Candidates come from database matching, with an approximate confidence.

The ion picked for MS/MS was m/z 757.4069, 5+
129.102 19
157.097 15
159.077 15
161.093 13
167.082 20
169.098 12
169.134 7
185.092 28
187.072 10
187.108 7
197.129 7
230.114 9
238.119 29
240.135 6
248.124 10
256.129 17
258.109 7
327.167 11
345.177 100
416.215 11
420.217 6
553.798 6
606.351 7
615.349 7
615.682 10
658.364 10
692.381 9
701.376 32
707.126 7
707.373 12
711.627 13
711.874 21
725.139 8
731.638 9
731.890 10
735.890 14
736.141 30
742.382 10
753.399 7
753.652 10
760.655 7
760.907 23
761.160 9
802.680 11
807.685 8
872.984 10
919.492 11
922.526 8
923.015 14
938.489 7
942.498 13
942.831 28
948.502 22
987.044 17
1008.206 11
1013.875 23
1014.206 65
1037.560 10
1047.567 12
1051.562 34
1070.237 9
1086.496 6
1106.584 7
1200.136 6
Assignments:
y4 345.177
b30³⁺ 13C 1014.206
b21²⁺ 1051.562
b21³⁺ 701.376
internal APS-H2O 238.119
b30³⁺ 1013.875
b28³⁺ 948.502
internal APS 256.129
b20²⁺ 987.044
a2 159.077
y2 161.093
y5 416.215
y4-H2O 327.167
b27³⁺ 919.492
y3 248.124
b18²⁺ 872.984
b19³⁺ 13C 615.682
b2 187.072
b20³⁺ 658.364
a3 230.114
b19²⁺ 922.526
b19³⁺ 615.349
b3 258.109
internal AAP 240.135
Top hit: DAAPAKEPVKAEAPKAAVVEEPAQKTESPVVSAAAPSAA 0.90
Calculated mass: 3781.9738 Da | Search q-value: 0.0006 | Protein match: glycogenin glucosyltransferase (LOC113496976, A0A7E5VV25) | Position in protein: 798-836 | Protein's organism: Trichoplusia ni | Measured neutral mass: 3781.998 Da

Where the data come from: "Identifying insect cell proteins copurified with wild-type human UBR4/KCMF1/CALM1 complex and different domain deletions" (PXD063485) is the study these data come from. In terms of species, the sample is from Trichoplusia ni. Sample details: strain: High Five cells; material: purified recombinant human UBR4/KCMF1/CALM1 complex with copurified insect proteins; extract: HisTrap affinity and size-exclusion purification. Proteins were proteolysed with Asp-N. Peptides were fragmented with HCD and the spectra were recorded on Orbitrap Exploris 480.